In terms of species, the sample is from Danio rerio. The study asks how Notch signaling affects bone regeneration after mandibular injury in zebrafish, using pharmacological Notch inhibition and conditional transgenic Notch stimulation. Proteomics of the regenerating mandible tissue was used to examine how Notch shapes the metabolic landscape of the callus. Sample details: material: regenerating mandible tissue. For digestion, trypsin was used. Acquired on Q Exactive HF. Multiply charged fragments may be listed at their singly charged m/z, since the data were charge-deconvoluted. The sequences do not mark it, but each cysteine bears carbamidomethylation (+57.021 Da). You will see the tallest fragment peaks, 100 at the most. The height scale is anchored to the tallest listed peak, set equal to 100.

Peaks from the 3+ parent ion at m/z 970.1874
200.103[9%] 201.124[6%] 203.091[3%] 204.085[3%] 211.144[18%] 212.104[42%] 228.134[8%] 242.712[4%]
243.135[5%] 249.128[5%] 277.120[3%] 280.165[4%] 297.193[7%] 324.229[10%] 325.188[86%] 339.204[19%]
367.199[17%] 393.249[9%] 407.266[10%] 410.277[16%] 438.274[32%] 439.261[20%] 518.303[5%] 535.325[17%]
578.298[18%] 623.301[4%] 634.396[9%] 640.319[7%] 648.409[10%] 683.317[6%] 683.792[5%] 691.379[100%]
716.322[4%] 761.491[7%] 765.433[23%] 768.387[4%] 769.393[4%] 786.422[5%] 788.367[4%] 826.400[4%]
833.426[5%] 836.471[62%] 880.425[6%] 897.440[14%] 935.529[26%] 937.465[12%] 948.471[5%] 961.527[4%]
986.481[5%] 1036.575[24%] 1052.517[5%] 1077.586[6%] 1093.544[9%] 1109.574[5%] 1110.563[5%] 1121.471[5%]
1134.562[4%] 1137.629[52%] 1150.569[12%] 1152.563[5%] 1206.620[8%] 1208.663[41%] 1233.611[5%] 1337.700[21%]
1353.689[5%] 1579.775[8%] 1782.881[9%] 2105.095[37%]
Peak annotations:
y3: 407.266
y4: 535.325
y5: 634.396
y6: 765.433
y7: 836.471
y8: 935.529
y9: 1036.575
y10: 1137.629
y11: 1208.663
y12: 1337.700
y19: 2105.095
y20 2+: 1109.574
b4: 367.199
b6: 578.298
b7: 691.379
y4-NH3: 518.303
a4: 339.204
internal TV: 201.124
internal LP: 211.144
internal PN: 212.104
internal NL: 228.134
internal LLP: 324.229
internal LPN: 325.188
internal LPNL: 438.274
internal PNLLPI: 648.409
Possible sequences:
#1 [Gln->pyro-Glu]-QAALPNLLPILDSNQEATTVAMVQFIK 0.99
Mods: cyclisation to pyroglutamate on the N-terminus; Precursor error: -0.4 ppm; Protein: Integrin alpha-6b precursor (itga6b, Q5BLF7); Location: 602-628